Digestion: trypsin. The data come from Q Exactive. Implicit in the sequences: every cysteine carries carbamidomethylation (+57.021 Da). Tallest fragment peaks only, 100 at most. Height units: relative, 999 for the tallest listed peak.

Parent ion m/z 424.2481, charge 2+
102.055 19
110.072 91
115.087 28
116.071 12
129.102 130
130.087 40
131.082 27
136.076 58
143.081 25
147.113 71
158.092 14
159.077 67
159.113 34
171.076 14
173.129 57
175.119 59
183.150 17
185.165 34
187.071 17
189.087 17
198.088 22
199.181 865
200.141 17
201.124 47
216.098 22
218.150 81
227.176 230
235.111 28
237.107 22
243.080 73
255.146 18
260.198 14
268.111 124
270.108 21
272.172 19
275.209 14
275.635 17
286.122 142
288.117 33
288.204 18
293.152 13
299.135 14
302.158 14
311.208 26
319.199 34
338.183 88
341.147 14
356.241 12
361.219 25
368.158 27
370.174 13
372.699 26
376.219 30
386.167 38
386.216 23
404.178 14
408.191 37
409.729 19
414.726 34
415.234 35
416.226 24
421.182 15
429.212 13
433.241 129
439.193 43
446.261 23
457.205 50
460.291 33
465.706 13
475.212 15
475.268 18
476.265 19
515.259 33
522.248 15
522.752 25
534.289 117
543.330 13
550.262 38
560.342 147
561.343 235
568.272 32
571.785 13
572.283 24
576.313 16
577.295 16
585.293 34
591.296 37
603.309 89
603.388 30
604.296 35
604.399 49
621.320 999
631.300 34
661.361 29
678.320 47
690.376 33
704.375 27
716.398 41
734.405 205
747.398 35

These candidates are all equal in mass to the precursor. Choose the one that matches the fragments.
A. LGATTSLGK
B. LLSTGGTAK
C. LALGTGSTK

LLSTGGTAK, choice B.

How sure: secure, 99%
Assignments:
m/z 147.113: y1
m/z 218.150: y2
m/z 319.199: y3
m/z 376.219: y4
m/z 433.241: y5
m/z 534.289: y6
m/z 621.320: y7
m/z 734.405: y8
m/z 227.176: b2
m/z 129.102: y1-18
m/z 130.087: y1-17
m/z 200.141: y2-18
m/z 201.124: y2-17
m/z 415.234: y5-18
m/z 603.309: y7-18
m/z 604.296: y7-17
m/z 302.158: y7-18(2+)
m/z 716.398: y8-18
m/z 199.181: a2
m/z 131.082: internal TG-28
m/z 159.077: internal TG
m/z 171.076: internal ST-18
m/z 189.087: internal ST
m/z 198.088: internal TGG-18
m/z 216.098: internal TGG